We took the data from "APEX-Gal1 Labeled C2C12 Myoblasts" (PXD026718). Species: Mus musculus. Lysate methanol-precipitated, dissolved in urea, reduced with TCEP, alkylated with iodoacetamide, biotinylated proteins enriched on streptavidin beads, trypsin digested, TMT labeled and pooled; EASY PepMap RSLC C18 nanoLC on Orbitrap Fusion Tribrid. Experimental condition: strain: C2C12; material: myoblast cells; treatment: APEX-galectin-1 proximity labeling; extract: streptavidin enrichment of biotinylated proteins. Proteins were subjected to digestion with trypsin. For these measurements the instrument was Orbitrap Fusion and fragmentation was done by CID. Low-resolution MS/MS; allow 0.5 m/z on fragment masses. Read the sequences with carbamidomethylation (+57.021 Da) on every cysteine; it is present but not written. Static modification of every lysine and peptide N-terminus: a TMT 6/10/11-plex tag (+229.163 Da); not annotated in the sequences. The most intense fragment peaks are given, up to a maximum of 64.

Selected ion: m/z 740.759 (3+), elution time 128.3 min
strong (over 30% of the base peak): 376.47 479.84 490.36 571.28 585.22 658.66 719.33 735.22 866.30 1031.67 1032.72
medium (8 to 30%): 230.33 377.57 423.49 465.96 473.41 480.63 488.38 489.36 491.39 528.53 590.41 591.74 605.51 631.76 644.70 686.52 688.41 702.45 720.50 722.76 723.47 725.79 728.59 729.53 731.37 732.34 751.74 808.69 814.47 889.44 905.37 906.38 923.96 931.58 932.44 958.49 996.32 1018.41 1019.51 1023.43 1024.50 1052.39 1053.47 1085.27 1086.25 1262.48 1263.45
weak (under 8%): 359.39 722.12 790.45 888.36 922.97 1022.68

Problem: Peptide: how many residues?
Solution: 12 residues in total.

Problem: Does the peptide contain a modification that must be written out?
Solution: No modifications to list.

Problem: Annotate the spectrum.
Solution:
ion	m/z
y1 +K	376.47
y2 +N	490.36
y3 +D	605.51
y4 +N	719.33
y5 +W	905.37
y6 +F	1052.39
y8 +PL	1262.48
y8++	631.76
y9++ +L	688.41
y11++ +EK	931.58
b2 +EE	488.38
b3++ +K	423.49
b4 +L	958.49
b4++	479.84
b5++ +P	528.53
b6++ +L	585.22
b7++ +F	658.66
b8++ +W	751.74
b9++ +N	808.69
b10++ +D	866.30
y4-NH3	702.45
y5-NH3	888.36
y1 M+1	377.57
y2 M+1	491.39
y5 M+1	906.38
y6 M+1	1053.47
y8 M+1	1263.45

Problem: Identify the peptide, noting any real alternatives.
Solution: EEKLPLFWNDNK
Est. probability: 99%